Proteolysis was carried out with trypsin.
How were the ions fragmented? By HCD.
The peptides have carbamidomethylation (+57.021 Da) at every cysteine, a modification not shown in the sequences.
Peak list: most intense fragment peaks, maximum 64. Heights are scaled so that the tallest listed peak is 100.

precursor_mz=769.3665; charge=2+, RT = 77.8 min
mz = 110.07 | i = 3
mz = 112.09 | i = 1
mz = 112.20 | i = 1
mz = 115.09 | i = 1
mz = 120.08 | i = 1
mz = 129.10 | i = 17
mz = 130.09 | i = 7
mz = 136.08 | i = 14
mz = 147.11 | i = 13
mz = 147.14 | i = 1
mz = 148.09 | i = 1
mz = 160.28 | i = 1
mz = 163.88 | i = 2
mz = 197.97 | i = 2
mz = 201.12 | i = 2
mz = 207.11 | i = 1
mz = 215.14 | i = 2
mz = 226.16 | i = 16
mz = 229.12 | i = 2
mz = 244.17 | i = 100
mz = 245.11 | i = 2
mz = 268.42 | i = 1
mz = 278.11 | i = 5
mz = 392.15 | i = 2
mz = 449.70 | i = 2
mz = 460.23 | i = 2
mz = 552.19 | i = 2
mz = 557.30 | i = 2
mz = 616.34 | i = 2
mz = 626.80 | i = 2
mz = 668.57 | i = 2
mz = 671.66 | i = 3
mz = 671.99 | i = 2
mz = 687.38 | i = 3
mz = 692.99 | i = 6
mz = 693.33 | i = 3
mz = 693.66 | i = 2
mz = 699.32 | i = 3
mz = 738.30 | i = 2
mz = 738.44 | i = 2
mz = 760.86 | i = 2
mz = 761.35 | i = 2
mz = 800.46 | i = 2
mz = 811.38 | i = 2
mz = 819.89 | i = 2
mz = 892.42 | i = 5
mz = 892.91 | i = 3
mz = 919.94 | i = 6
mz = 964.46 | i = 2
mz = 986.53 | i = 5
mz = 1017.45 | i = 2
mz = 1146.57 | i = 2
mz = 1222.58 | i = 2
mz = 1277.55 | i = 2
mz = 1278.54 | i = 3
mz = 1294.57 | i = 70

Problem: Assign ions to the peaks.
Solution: y2 244.17; b10 1294.57; y1-18 129.10; y2-18 226.16; imm Y 136.08; y1 147.11; y1-17 130.09; b2 278.11; y8 986.53; b10-17 13C 1278.54; y6 687.38; b10-17 1277.55; y9 1146.57; y7 800.46; b4 552.19; y5 616.34; b3 392.15; imm R-17 112.09

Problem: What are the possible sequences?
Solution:
1. YNNCWLARTDPK	99%

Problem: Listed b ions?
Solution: b2, b3, b4 and b10.

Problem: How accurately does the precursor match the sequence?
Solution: By calculation the m/z is 769.3644, which means an error of +2.7 ppm.

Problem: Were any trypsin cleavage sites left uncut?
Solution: Missed cleavage count: 1; located after R8.